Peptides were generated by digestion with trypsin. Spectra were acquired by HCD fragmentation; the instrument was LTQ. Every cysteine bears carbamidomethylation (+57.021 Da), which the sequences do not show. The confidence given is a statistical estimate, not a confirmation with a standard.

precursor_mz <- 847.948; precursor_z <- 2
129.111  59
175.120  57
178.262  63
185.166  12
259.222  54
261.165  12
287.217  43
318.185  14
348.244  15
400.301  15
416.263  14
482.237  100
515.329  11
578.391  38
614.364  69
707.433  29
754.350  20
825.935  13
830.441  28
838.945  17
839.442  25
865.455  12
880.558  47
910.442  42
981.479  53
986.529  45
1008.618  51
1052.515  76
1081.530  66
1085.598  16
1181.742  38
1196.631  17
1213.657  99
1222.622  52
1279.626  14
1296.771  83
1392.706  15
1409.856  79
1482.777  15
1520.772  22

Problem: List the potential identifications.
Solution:
- (-17.03)-QRVDQVGVSEPTIQR [very high]

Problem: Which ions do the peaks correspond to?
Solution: y1+ at 175.12 | y3+ at 416.26 | y5+ at 614.36 | y7+ at 830.44 | y9+ at 986.53 | y10+ at 1085.60 | y11+ at 1213.66 | b4+ at 482.24 | b8+ at 865.46 | b10+ at 1081.53 | b12+ at 1279.63 | b13+ at 1392.71 | b14+ at 1520.77 | y11-NH3+ at 1196.63 | precursor-H2O++ at 838.95 | precursor-NH3++ at 839.44